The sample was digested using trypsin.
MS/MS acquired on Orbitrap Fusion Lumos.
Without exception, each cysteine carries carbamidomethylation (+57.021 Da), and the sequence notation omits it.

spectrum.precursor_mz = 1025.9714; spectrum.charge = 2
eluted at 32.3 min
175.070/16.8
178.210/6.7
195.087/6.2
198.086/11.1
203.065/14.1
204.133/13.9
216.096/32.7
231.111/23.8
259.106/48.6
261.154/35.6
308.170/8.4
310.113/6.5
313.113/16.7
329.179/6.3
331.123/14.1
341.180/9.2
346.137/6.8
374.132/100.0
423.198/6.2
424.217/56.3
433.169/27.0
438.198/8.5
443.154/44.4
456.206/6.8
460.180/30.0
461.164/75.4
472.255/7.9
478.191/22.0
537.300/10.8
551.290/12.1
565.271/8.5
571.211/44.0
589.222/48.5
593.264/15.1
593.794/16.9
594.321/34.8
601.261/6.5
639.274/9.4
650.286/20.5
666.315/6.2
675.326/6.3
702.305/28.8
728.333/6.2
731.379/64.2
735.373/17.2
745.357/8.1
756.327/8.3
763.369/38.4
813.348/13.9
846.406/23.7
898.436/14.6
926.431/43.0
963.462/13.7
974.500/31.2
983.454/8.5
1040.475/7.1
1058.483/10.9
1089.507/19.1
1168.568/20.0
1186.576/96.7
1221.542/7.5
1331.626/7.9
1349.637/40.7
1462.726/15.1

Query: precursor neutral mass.
2049.928 Da, found by subtracting 1.00728 from the m/z and multiplying the difference by 2.

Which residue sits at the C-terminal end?
Lysine, symbol K.

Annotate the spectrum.
y2 +GK at 204.133, y3 +G at 261.154, y4 +Y at 424.217, y5 +I at 537.300, y6 +G at 594.321, y7 +H at 731.379, y8 +D at 846.406, y9 +K at 974.500, y11 +PD at 1186.576, y11^2+ at 593.794, y12 +Y at 1349.637, y12^2+ at 675.326, y13 +I at 1462.726, b2 +[Gln->pyro-Glu]-QF at 259.106, b3 +D at 374.132, b4 +S at 461.164, b5 +Q at 589.222, b6 +I at 702.305, y11-H2O at 1168.568, y12-H2O at 1331.626, y12-H2O^2+ at 666.315, b4-H2O at 443.154, b5-H2O at 571.211, a2 at 231.111, a3 at 346.137, a4 at 433.169, DS-CO internal at 175.070, HG internal at 195.087, SQ-H2O internal at 198.086, DS internal at 203.065, SQ internal at 216.096, HGI internal at 308.170, DHG internal at 310.113, DSQ-H2O internal at 313.113, SQI internal at 329.179, DSQ internal at 331.123, PDK internal at 341.180, DHGI internal at 423.198, PDKD internal at 456.206, FDSQ internal at 478.191, PDKDH internal at 593.264, PDKDHG internal at 650.286

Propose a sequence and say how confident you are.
{"[Gln->pyro-Glu]-QFDSQIYPDKDHGIYGGK": 0.99}

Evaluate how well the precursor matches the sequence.
Since the calculated m/z is 1025.9789, the error works out to -7.3 ppm.

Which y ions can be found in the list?
y2, y3, y4, y5, y6, y7, y8, y9, y11, y12 and y13.

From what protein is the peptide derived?
Peptidase family S9B, dipeptidylpeptidase IV domain protein (Fjoh_1419, A5FK22), residues 689 to 706.

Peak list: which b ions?
b2, b3, b4, b5 and b6.